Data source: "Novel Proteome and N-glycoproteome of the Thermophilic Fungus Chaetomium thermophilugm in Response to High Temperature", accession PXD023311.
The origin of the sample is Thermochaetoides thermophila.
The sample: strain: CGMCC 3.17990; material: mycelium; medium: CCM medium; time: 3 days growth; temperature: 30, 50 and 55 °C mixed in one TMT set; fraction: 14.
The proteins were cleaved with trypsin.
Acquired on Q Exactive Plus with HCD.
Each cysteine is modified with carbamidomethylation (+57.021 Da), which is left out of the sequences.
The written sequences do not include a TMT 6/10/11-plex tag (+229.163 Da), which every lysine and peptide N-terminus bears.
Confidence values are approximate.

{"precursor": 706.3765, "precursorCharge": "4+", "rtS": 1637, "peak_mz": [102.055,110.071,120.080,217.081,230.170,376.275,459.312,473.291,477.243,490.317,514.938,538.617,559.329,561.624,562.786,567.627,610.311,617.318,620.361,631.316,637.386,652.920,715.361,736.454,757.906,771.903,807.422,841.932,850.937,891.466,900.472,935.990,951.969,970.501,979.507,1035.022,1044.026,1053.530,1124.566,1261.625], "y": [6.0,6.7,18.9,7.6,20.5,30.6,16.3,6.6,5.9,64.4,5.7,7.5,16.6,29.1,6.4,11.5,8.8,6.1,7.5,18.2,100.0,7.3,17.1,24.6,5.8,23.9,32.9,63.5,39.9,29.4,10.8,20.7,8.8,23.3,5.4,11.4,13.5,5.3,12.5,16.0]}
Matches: {"AGHDGTWVAHPALASVASEVFNK": "99%"}
Chemical formula: C122[13C]8H198N32[15N]2O36; Calculated monoisotopic mass: 2821.4917 Da; Intensity explained: 88%; Bond coverage: 15 of 22; Organism: Chaetomium thermophilum; Measured neutral mass: 2821.477 Da
Matched peaks: y1 376.275, y2 490.317, y3 637.386, y4 736.454, b4 610.311, b8 1053.530, b9 1124.566, b9++ 562.786, b10 1261.625, b10++ 631.316, b12++ 715.361, b12+++ 477.243, b13++ 771.903, b13+++ 514.938, b14++ 807.422, b14+++ 538.617, b15++ 850.937, b15+++ 567.627, b16++ 900.472, b17++ 935.990, b18++ 979.507, b19++ 1044.026, y2-NH3 473.291, y3-NH3 620.361, b15-H2O++ 841.932, b16-H2O++ 891.466, b18-H2O++ 970.501, b19-H2O++ 1035.022, SE internal 217.081, imm. E 102.055, imm. H 110.071, imm. F 120.080, intact tag 230.170